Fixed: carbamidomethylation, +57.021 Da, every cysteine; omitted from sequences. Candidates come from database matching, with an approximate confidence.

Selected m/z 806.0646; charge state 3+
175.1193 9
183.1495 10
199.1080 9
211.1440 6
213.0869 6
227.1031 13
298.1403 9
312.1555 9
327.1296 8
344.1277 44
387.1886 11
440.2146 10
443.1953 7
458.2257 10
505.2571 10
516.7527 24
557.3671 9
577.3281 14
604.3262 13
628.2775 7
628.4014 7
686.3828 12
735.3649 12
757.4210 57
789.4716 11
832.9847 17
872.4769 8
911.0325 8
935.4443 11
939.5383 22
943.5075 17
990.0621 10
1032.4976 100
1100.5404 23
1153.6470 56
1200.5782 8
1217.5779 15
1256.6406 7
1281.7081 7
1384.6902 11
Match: KAGGSATLAPMDVGQPEAMVQMAR
P(correct): 0.90
Molecular formula: C100H170N30O33S3; Matched intensity: 60%; Backbone bonds with an ion: 11 of 23; Source protein: Short-chain dehydrogenase/reductase SDR (Pden_3714, A1B8D7); Order taken from the database: K1-L8, P10-D12, E17-A18, Q21-A23
Labelled peaks: 175.1193 y1, 505.2571 y4, 604.3262 y5, 735.3649 y6, 935.4443 y8, 1032.4976 y9, 516.7527 y9^2, 1217.5779 y11, 686.3828 b8, 757.4210 b9, 1100.5404 b12, 1256.6406 b14, 1384.6902 b15, 199.1080 int. PE-28, 227.1031 int. PE, 298.1403 int. PEA, 344.1277 int. PMD, 443.1953 int. PMDV, 628.2775 int. PMDVGQ

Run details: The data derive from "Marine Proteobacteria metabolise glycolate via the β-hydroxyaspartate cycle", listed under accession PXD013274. Organism(s): Paracoccus denitrificans PD1222. Sample details: strain: PD1222; material: cells; time: mid-exponential phase; extract: SDS lysate, tryptic peptides (SP3). For digestion, trypsin was used. The spectra were recorded on Q Exactive.